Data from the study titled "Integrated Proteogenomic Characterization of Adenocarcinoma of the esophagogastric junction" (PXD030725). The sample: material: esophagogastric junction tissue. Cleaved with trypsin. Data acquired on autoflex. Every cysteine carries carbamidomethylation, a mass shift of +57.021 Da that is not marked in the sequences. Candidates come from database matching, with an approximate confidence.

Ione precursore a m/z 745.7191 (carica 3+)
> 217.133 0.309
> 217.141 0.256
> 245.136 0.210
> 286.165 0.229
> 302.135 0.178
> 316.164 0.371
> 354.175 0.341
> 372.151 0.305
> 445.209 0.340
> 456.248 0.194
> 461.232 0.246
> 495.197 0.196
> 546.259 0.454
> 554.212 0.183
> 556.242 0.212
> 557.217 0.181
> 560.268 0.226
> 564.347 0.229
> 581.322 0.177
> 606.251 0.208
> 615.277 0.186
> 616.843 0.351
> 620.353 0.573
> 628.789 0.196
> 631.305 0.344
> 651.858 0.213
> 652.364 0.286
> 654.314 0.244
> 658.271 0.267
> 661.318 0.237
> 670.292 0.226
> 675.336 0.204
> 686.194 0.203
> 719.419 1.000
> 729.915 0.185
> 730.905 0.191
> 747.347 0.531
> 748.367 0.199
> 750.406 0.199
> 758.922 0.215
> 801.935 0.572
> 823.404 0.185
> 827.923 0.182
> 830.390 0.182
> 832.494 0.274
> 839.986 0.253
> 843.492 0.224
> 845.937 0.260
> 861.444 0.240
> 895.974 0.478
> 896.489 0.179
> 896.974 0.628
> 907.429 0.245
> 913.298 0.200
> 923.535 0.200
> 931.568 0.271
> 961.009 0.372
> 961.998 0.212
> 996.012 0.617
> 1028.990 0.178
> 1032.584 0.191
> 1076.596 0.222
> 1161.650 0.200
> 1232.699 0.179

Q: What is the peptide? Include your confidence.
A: MIAETSSGGVAANDVIVHITLH
Estimated probability: 0.99

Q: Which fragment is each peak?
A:
y6	719.419
y20^2	996.012
y5	620.353
y16^2	801.935
y18^2	895.974
b5	546.259
b3	316.164
b4	445.209
a2	217.133
internal-AAND	372.151
y12^2 isotope	652.364
y7	832.494
y8	931.568
y12^2	651.858
b2	245.136
b6-H2O	615.277
y14^2	729.915
internal-AET	302.135

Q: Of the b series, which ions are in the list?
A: b2, b3, b4 and b5.

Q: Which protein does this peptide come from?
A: Aldehyde dehydrogenase, dimeric NADP-preferring (ALDH3A1, P30838), residues 377 to 398.

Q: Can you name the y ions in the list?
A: y5, y6, y7, y8, y12, y14, y16, y18 and y20.

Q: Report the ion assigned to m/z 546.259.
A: m/z 546.259 is identified as b5, representing the first 5 residues (MIAET), charge 1+.